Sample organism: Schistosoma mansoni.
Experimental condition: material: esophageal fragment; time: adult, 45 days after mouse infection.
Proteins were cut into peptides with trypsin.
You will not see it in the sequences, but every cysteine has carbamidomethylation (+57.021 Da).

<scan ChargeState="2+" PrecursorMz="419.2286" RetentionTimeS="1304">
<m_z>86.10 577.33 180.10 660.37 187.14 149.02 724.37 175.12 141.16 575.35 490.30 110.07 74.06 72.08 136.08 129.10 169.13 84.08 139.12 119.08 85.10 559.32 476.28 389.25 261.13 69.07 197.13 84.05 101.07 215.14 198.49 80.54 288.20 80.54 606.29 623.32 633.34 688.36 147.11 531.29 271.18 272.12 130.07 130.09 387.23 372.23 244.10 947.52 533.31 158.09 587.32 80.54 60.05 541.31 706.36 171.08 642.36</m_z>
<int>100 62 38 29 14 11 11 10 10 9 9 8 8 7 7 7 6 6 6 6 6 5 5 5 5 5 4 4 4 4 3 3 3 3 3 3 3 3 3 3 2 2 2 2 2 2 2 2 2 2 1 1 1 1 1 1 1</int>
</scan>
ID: IM(+15.99)STTLR
Confidence: 99%
Alternative assignments: nothing close
Error: +0.1 ppm | Cleavages seen: 6 of 6
What each peak is:
imm. L/I	86.10
y5+	577.33
y6-CH4SO+	660.37
internal-TL-CO	187.14
y6+	724.37
y1+	175.12
y4+	490.30
imm. T	74.06
y5-H2O+	559.32
y3+	389.25
b2+	261.13
b2-CH4SO+	197.13
internal-TL	215.14
y2+	288.20
y2-NH3+	271.18
precursor-CH4SO++	387.23
y3-NH3+	372.23
y1-NH3+	158.09
imm. S	60.05
y6-H2O+	706.36